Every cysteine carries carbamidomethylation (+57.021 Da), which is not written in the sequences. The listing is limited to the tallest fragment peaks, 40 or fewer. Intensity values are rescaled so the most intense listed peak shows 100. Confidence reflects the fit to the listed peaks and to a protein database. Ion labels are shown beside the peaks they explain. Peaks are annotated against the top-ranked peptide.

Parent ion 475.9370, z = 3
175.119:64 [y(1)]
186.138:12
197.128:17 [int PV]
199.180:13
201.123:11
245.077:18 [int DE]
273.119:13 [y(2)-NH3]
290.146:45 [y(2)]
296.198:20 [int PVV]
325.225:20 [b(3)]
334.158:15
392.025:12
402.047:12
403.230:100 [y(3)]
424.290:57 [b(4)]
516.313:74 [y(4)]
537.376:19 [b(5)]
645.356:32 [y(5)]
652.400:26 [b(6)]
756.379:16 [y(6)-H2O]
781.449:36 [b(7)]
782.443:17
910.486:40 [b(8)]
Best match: KPVVIDEELIDR (prob. 99%)
Modified residues: none
Formula: C63H108N16O21
Theoretical neutral mass: 1424.7875 Da
Mass error: +1.2 ppm
Source protein: Signal transducing adapter molecule 1 (RvY_09949-1, A0A1D1VDI5)
Position in protein: 333-344
Order not fixed by the main ion series: K1-V3

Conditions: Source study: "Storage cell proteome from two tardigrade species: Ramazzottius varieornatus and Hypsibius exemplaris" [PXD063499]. The study's record names Ramazzottius varieornatus and Hypsibius exemplaris. Recorded for this sample: material: storage cells; treatment: starved 48 h. The protein sample was treated with trypsin for digestion. Setup: Orbitrap Exploris 480, HCD.